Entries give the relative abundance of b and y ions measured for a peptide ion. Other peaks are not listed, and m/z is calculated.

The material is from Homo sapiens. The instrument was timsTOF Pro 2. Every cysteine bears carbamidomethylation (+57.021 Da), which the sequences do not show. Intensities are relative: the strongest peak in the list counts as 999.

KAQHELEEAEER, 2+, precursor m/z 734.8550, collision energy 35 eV
304.162 518 y2
465.257 999 b4
504.241 541 y4
836.426 759 b7
875.411 614 y7
1004.453 530 y8

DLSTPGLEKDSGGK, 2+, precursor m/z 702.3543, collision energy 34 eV
316.150 796 b3
591.310 609 y6
720.352 999 y7
941.494 203 b9
987.511 952 y10
1056.521 780 b10
1175.590 156 y12

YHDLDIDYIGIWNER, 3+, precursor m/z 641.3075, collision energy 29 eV
444.240 592 y7^2
518.225 873 b8^2
604.284 524 y4
717.368 194 y5
774.389 999 y6
811.396 466 y13^2
872.378 737 b7
874.402 417 b14^2
887.473 553 y7
1035.442 378 b8
1148.526 669 b9
1205.547 281 b10
1504.711 340 b12

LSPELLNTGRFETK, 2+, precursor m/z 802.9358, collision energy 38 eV
248.160 999 y2
427.219 270 b4
524.271 580 y4
540.303 459 b5
737.394 878 y6
767.430 878 b7
838.442 189 y7
952.485 135 y8
1065.569 661 y9
1178.653 810 y10

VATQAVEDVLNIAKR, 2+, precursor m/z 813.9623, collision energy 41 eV
303.214 673 y2
374.251 277 y3
471.256 415 b5
487.335 129 y4
570.325 702 b6
601.378 673 y5
699.367 208 b7
714.462 811 y6
813.531 504 y7
814.394 643 b8
913.463 702 b9
928.557 643 y8
1026.547 99 b10
1057.600 999 y9
1140.589 465 b11
1156.668 544 y10
1227.706 198 y11
1355.764 119 y12
1452.806 109 b14

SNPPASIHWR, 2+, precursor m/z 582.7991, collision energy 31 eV
698.373 999 y5
769.410 805 y6
804.400 149 b8
866.463 745 y7
963.516 373 y8